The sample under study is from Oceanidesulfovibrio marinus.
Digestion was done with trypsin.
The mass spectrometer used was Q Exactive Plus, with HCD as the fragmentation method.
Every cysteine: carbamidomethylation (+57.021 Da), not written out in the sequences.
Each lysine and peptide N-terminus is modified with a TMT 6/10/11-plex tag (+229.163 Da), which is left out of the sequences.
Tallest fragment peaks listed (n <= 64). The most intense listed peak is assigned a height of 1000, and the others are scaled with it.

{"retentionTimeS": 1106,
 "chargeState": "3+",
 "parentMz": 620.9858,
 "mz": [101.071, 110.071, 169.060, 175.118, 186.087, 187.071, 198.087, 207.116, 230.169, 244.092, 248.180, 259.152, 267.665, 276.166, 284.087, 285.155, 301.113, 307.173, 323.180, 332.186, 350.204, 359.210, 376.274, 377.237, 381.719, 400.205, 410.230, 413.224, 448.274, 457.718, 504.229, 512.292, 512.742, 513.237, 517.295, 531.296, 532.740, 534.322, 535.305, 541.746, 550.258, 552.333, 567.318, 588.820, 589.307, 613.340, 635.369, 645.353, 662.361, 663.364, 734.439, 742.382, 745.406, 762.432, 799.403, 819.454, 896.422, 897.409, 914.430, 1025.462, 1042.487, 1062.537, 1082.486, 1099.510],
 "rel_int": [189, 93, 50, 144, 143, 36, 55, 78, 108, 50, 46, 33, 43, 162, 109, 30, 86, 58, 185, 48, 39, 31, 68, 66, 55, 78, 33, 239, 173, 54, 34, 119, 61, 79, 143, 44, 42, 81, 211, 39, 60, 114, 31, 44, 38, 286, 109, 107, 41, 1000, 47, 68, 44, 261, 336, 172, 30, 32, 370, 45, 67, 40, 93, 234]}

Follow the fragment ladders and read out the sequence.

The precursor appears at m/z 620.9858 with charge 3+; its neutral mass is 1859.936 Da.

y ions: C-terminus first, starting mass water plus a proton (19.018):
y1 175.118: +156.100 = R
y2 276.166: +101.048 = T
y3 413.224: +137.058 = H
y4 512.292: +99.068 = V
y5 613.340: +101.048 = T
y6 742.382: +129.042 = E
y7 799.403: +57.021 = G
y8 914.430: +115.027 = D
y9 1042.487: +128.057 = Q
y10 1099.510: +57.023 = G
Subtract the last y ion from the whole peptide (MH+): 761.43 = a stretch that the mass alone does not identify

The b series is read from the N-terminus and starts from a proton (1.007):
b1 377.237: +376.230 = F with the terminal +229.16
b2 448.274: +71.037 = A
b3 535.305: +87.031 = S
b4 663.364: +128.059 = Q
b5 762.432: +99.068 = V
b6 819.454: +57.022 = G
b8 1062.537: +243.083 = a mass that would fit D + Q, or E + N, or G + W

Matched to FASQVGQDGETVHTR, 1859.933 Da calc.

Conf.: 99%
Peak identities: 663.364 b4, 914.430 y8, 799.403 y7, 613.340 y5, 762.432 b5, 413.224 y3, 1099.510 y10, 535.305 b3, 101.071 imm(Q), 448.274 b2, 819.454 b6, 276.166 y2, 175.118 y1, 186.087 int GQ, 517.295 b3-H2O, 512.292 y4, 635.369 a4, 230.169 tag ion, 645.353 b4-H2O, 110.071 imm(H), 1082.486 y10-NH3, 301.113 int GQD, 513.237 y9-NH3²⁺, 207.116 y3²⁺, 400.205 y7²⁺, 742.382 y6, 1042.487 y9, 377.237 b1, 512.742 y9-H2O²⁺, 550.258 y10²⁺, 307.173 y5²⁺, 457.718 y8²⁺, 244.092 int QD, 169.060 int GE-H2O, 734.439 a5, 1025.462 y9-NH3, 745.406 b5-NH3, 1062.537 b8, 541.746 y10-NH3²⁺, 187.071 int GE, 897.409 y8-NH3, 896.422 y8-H2O, 285.155 int QVG